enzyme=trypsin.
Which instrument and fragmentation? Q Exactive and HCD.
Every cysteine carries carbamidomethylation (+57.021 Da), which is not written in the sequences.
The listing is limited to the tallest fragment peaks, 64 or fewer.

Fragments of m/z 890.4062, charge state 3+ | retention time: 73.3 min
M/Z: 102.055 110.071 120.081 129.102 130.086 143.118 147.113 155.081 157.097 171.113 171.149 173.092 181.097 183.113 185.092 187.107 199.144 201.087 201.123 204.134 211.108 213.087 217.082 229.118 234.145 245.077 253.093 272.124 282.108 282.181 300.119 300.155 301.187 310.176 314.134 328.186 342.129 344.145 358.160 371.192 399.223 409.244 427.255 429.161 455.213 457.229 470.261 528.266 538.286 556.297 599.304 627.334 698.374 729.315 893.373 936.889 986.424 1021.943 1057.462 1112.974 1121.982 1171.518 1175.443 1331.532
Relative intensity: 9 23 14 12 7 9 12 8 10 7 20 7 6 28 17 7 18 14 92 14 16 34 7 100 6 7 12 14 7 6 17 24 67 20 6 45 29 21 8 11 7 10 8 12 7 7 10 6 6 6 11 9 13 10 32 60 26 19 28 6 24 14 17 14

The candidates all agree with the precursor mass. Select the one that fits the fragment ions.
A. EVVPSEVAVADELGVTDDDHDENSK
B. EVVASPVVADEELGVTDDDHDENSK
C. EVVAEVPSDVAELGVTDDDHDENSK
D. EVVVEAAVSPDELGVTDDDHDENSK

D

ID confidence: 99%
Marked peaks:
102.055,a1
110.071,H immonium
129.102,y1-H2O
130.086,y1-NH3
143.118,int. AV-CO
147.113,y1
157.097,int. GV
171.113,int. AV
171.149,int. VV-CO
173.092,int. EA-CO
185.092,int. SP
187.107,int. VS
199.144,int. VV
201.087,int. EA
201.123,a2
211.108,b2-H2O
213.087,int. PD
217.082,int. TD
229.118,b2
234.145,y2
245.077,int. DE
253.093,int. DH
272.124,int. EAA
282.108,int. SPD-H2O
300.119,int. SPD
300.155,int. VEA
310.176,b3-H2O
328.186,b3
342.129,int. PDE
358.160,int. DEL
371.192,int. VEAA
399.223,int. VVEA
409.244,b4-H2O
427.255,b4
429.161,int. SPDE
455.213,int. PDEL
538.286,b5-H2O
556.297,b5
627.334,b6
698.374,b7
729.315,y6
893.373,y16++
936.889,y17++
986.424,y18++
1021.943,y19++
1057.462,y20++
1112.974,y21-H2O++
1121.982,y21++
1171.518,y22++
1175.443,y10
1331.532,y12